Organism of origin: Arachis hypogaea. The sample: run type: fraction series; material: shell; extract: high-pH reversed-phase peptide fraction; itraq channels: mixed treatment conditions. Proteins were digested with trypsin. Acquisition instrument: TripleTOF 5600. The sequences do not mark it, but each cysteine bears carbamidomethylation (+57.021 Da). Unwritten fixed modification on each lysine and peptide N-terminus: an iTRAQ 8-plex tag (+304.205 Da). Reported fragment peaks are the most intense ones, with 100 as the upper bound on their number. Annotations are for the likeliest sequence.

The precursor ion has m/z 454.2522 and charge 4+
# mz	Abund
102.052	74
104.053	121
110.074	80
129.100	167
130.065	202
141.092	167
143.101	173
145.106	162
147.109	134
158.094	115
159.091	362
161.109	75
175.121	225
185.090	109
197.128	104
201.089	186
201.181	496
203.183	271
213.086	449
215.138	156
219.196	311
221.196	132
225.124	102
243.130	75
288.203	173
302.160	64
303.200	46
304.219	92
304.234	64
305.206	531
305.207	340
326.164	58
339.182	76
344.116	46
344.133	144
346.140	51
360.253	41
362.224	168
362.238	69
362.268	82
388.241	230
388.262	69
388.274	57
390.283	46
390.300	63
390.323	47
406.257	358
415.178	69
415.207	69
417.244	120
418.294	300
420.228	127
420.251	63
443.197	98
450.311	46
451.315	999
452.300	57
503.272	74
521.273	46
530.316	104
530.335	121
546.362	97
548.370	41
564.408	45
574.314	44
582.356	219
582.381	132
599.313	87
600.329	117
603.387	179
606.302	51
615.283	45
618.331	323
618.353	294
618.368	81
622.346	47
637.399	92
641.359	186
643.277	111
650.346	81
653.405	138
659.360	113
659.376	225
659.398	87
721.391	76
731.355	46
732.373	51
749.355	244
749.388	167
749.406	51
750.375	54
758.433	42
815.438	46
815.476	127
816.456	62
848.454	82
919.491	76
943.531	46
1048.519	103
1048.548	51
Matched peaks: Imm-M 104.05, b1 406.26, y1 451.32, y2 582.36, b3-18 600.33, b3 618.33, y3 653.41, b4 749.39, b5 848.45, b6 919.49, b7 1048.52
Likeliest peptide: TPDMVAEIAMK, 99%
Elemental formula: C65[13C]14H136N18[15N]2O23S2
Calculated mass: 1812.9939 Da
Precursor mass error: -7.8 ppm
Share of listed intensity explained: 20%
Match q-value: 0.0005
Precursor neutral mass: 1812.980 Da
Order not fixed by the main ion series: P2-D3